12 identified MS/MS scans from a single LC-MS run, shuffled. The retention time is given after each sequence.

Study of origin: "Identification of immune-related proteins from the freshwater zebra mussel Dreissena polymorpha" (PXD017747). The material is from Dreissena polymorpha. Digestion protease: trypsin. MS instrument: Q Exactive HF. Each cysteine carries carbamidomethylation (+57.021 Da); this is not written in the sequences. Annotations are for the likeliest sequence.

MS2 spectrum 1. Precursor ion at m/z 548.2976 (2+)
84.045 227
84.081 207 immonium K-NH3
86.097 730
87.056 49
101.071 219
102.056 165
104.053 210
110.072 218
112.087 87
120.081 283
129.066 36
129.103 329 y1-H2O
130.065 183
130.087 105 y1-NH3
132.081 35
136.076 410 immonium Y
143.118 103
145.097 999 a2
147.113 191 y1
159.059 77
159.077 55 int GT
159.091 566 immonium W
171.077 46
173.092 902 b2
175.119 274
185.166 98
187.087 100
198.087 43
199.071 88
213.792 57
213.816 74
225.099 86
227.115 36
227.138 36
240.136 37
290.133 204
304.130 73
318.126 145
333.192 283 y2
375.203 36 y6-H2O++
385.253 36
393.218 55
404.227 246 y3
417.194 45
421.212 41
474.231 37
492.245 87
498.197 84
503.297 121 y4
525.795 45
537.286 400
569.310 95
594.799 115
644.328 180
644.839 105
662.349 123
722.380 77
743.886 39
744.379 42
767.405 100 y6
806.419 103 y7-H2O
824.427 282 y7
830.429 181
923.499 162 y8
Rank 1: TAVGTYVAWK
Estimated confidence: very high, 99%
RT: 53.4 min

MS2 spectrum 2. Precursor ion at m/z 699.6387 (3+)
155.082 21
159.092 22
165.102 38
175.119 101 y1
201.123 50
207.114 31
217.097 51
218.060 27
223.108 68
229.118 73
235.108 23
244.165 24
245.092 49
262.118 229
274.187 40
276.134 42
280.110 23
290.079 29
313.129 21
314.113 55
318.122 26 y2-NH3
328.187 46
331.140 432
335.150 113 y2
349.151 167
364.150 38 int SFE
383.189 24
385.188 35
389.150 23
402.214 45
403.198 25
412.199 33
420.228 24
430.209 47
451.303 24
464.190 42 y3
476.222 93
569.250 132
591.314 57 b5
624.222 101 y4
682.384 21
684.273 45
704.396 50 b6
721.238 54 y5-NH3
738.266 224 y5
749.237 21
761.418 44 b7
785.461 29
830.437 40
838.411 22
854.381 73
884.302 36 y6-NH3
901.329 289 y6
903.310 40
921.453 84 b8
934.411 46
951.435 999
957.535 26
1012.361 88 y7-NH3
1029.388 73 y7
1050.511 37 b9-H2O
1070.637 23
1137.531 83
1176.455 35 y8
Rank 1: KVSFELGCFQYNCECR
Estimated confidence: very high, 99%
Apparently also in the isolation window: FNSVPGIDCSFR, charge 2, m/z 699.83; its peaks: 262.118 b2, 349.151 b3, 569.250 y4, 684.273 y5, 854.381 y7, 951.435 y8, 1137.531 y10
RT: 63.0 min

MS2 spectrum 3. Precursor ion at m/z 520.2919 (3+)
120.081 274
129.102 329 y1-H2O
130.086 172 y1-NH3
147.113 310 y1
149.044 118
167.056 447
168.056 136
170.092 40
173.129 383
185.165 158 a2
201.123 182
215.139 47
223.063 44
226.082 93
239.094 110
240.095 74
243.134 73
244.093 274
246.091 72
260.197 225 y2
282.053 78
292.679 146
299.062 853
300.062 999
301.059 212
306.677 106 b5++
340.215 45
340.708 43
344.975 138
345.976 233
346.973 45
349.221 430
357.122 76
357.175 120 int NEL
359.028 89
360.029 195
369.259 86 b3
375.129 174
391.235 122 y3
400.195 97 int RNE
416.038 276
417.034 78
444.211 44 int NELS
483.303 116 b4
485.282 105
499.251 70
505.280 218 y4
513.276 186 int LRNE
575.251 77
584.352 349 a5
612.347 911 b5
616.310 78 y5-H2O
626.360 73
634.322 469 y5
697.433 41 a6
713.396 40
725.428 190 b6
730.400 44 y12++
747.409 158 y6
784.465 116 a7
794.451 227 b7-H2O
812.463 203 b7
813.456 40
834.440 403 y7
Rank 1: VLRNELSIENMLK
Estimated confidence: very high, 99%
RT: 64.4 min

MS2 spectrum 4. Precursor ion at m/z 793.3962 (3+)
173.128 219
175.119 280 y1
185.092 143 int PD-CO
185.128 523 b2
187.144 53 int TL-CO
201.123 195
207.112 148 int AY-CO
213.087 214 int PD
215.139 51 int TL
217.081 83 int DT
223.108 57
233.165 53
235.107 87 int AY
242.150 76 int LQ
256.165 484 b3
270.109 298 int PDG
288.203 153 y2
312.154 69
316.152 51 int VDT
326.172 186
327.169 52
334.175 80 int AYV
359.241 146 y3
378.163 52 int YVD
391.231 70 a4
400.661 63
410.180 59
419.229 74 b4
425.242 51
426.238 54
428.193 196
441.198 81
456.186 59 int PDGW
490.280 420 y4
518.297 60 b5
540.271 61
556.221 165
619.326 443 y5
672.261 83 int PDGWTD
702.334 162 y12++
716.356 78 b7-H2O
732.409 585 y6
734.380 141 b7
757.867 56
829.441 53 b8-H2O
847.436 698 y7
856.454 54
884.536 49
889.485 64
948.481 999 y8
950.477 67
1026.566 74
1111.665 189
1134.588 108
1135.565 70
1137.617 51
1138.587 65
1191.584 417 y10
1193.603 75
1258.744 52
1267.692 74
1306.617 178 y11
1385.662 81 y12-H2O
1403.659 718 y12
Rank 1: ALAYVDTLQPDGWTDIEMALR
Estimated confidence: very high, 99%
RT: 87.9 min

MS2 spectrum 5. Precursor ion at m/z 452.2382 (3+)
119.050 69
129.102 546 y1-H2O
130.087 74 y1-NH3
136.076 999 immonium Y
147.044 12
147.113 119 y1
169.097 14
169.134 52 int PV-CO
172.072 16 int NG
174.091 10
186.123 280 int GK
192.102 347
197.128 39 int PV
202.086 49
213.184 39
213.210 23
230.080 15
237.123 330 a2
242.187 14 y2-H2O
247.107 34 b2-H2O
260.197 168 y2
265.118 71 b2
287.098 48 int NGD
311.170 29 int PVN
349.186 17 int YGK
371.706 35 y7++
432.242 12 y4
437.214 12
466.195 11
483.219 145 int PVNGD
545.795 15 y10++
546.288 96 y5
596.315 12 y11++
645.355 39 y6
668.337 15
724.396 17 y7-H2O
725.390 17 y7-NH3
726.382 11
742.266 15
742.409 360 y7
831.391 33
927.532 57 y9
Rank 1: YTYGKPVNGDLK
Estimated confidence: very high, 99%
RT: 30.9 min

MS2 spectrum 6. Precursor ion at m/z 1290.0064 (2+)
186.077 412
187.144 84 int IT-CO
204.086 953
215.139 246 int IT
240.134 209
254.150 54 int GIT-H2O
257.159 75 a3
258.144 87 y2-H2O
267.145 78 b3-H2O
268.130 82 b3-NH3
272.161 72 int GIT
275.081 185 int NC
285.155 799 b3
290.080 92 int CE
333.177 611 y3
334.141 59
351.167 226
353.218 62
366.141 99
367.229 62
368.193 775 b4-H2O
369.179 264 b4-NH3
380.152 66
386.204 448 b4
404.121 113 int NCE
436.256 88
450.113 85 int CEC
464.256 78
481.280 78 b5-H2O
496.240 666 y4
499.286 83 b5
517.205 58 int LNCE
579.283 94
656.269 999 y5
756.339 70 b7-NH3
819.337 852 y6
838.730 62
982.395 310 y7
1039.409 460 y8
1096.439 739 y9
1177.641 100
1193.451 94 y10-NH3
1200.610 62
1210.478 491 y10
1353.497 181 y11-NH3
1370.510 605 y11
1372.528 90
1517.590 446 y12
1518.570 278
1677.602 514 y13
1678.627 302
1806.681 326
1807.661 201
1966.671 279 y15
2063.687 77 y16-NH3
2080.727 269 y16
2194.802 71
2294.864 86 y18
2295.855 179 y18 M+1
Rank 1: NGITLNCECFCNGGYYCYGEK
Estimated confidence: very high, 99%
RT: 68.1 min

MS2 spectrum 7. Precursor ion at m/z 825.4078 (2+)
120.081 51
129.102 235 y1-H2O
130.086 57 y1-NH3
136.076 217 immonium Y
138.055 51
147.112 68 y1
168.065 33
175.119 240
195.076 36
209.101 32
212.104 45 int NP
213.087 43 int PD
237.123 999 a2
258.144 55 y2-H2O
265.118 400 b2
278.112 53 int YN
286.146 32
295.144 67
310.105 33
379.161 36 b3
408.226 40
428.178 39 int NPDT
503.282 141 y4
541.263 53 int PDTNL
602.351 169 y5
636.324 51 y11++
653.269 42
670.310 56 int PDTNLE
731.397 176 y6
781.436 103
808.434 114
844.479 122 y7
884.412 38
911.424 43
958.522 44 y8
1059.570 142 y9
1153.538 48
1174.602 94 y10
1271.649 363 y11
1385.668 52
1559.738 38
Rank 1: TYNPDTNLEVNIEK
Estimated confidence: very high, 99%
RT: 55.5 min

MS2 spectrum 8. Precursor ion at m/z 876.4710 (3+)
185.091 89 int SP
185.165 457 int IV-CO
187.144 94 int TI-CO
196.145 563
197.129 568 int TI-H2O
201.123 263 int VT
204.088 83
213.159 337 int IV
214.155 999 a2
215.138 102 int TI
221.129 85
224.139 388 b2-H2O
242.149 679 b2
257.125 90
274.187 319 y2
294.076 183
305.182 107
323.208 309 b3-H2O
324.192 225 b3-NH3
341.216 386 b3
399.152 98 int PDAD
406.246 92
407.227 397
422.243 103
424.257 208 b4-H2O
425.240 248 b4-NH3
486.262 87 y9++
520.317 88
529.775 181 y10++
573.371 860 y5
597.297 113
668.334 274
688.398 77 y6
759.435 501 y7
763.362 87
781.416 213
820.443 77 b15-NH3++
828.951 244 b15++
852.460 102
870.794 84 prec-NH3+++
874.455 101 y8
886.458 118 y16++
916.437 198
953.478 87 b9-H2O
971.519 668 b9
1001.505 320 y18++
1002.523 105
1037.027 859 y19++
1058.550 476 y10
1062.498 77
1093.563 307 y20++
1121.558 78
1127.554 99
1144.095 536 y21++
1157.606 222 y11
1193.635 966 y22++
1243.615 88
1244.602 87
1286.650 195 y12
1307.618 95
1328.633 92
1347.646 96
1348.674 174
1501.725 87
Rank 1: QIVTIATEDRTIEVSPDADSVLVR
Estimated confidence: very high, 99%
RT: 73.0 min

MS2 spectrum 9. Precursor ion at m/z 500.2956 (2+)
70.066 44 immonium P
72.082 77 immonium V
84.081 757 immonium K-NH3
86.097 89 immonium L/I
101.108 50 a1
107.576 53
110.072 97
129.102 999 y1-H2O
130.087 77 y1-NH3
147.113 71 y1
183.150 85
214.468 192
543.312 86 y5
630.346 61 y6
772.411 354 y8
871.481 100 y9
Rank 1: KVAASGPELK
Estimated confidence: very high, 99%
RT: 18.2 min

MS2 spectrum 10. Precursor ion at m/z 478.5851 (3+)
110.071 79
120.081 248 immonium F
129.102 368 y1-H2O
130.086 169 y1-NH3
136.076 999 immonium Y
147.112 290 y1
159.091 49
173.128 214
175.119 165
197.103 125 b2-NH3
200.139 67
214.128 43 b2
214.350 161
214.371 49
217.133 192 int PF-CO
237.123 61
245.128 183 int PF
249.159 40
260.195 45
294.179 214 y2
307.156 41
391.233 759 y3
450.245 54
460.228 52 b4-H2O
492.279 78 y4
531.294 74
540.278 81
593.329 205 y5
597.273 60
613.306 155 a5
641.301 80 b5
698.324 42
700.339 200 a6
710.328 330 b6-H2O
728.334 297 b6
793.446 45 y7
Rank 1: GRYTYSITTPFK
Estimated confidence: very high, 99%
RT: 52.1 min

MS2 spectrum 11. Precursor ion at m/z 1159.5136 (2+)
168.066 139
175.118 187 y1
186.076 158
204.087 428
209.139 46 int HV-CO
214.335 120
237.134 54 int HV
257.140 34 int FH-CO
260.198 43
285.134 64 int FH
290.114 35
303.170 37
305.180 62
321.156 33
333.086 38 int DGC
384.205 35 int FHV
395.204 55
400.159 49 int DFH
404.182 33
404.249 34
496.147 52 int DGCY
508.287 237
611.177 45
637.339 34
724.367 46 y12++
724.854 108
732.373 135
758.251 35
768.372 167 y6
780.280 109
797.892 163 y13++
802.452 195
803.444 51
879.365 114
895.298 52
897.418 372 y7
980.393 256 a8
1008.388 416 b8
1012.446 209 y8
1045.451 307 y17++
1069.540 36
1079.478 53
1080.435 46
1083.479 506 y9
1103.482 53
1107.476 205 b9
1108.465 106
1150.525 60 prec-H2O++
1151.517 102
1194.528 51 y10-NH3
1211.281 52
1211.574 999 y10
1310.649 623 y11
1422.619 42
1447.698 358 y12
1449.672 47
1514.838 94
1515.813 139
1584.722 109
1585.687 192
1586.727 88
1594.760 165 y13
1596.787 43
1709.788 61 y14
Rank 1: IDGCYDFHVKADEM[Oxidation]ELGFR
Estimated confidence: very high, 99%
RT: 62.2 min

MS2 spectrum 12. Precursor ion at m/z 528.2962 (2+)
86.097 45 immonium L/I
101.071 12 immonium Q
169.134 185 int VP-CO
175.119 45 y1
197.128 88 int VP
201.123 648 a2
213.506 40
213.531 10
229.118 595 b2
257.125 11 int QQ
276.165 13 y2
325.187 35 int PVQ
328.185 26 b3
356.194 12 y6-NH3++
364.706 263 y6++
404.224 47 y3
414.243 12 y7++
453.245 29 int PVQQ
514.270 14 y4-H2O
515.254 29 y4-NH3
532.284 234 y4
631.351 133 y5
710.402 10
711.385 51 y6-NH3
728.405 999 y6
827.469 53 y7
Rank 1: DLVPVQQTR
Estimated confidence: very high, 99%
RT: 42.2 min